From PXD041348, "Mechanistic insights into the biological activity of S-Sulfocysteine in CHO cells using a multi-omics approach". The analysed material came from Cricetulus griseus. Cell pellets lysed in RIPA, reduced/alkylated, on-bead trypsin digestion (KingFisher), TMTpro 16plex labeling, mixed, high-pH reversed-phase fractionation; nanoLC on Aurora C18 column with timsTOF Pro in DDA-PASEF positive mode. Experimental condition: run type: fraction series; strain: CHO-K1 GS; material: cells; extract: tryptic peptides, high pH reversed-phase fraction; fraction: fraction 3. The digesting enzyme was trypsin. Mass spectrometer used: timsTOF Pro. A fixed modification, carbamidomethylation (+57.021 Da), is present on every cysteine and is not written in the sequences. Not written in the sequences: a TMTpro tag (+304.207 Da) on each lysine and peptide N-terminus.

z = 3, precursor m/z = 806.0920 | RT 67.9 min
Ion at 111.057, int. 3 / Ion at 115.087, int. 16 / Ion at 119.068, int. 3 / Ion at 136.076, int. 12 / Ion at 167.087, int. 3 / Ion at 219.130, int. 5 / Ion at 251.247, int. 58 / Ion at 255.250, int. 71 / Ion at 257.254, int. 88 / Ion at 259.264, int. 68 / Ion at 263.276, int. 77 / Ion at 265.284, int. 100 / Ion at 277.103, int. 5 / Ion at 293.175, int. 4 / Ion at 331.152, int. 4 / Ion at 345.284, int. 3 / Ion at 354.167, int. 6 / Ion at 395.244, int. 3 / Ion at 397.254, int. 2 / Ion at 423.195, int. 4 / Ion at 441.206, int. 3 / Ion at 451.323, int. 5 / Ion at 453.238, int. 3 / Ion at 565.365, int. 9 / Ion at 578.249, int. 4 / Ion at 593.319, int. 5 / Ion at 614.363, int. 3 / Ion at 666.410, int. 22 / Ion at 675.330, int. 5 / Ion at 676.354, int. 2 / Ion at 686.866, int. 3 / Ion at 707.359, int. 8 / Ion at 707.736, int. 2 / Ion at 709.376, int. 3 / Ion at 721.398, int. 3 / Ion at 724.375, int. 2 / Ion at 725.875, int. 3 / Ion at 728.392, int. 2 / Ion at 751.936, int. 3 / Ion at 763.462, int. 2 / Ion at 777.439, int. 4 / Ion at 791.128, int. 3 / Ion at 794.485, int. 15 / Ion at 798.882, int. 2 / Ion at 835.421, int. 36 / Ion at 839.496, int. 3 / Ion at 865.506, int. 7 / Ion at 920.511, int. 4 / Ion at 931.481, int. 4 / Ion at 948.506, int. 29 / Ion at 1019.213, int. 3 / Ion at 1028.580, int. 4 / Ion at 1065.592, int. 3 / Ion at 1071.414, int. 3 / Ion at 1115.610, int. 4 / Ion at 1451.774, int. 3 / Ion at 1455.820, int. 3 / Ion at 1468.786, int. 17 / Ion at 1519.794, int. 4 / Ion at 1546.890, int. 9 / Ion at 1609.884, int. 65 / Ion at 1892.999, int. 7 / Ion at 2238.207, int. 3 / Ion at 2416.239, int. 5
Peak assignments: 136.076 is imm. Y, 451.323 is y1, 565.365 is y2, 593.319 is b3, 666.410 is y3, 707.359 is b4, 725.875 is y10-H2O++, 777.439 is y4-NH3, 794.485 is y4, 835.421 is b5, 865.506 is y5, 920.511 is a6, 931.481 is b6-NH3, 948.506 is b6, 1028.580 is y6, 1115.610 is y7, 1468.786 is y10, 1892.999 is y14-H2O
Assignment: NSSNQIPQQSYAQTNK
Confidence: 0.99
Formula: C90[13C]14H168N26[15N]4O35; Precursor error: -4.0 ppm; Intensity explained: 23%; Bonds covered: 11 of 15; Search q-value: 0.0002; Stretches of unproven order: N1-S3, P7-Q9